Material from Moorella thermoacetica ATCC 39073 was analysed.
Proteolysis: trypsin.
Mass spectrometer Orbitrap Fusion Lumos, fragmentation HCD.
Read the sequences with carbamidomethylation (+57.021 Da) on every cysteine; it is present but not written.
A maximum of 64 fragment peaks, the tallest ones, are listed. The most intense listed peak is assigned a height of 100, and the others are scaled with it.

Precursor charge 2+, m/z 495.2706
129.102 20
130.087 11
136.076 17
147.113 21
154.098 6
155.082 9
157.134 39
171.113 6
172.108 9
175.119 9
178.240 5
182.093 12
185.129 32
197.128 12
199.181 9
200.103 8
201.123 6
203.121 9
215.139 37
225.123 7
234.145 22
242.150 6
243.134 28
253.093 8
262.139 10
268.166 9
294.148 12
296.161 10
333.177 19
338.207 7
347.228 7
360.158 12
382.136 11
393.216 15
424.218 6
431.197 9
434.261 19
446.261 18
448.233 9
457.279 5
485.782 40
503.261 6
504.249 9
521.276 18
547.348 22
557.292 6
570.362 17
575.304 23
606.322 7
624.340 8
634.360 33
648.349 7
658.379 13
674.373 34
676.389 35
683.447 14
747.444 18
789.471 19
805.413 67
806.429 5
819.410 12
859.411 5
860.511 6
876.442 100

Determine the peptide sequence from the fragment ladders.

For the precursor at m/z 495.2706 in charge state 2+, the neutral mass is 988.527 Da.

For the y series, read from the C-terminus and start from water plus a proton (19.018):
y1 147.113: +128.095 = K
y2 262.139: +115.026 = D
y3 333.177: +71.038 = A
y4 446.261: +113.084 = L/I
y5 575.304: +129.043 = E
y6 674.373: +99.069 = V
y7 805.413: +131.040 = M
y8 876.442: +71.029 = A
Interval from the last y ion to the full peptide (MH+): 113.09 = L/I

We match the spectrum to IAMVEIADK, calculated mass 988.526 Da. Caveat: nothing in these steps tells L from I.

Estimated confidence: firm
Fragment ions: 876.442 [y8], 805.413 [y7], 157.134 [a2], 674.373 [y6], 185.129 [b2], 575.304 [y5], 147.113 [y1], 129.102 [y1-H2O], 333.177 [y3], 446.261 [y4], 360.158 [internal MVE], 130.087 [y1-NH3], 262.139 [y2], 431.197 [internal AMVE], 557.292 [y5-H2O]
Probable co-eluting peptide: QAIELSLSK, 2+, precursor 494.79. Ions: 200.103 [b2], 234.145 [y2], 347.228 [y3], 434.261 [y4], 547.348 [y5], 676.389 [y6], 789.471 [y7], 860.511 [y8]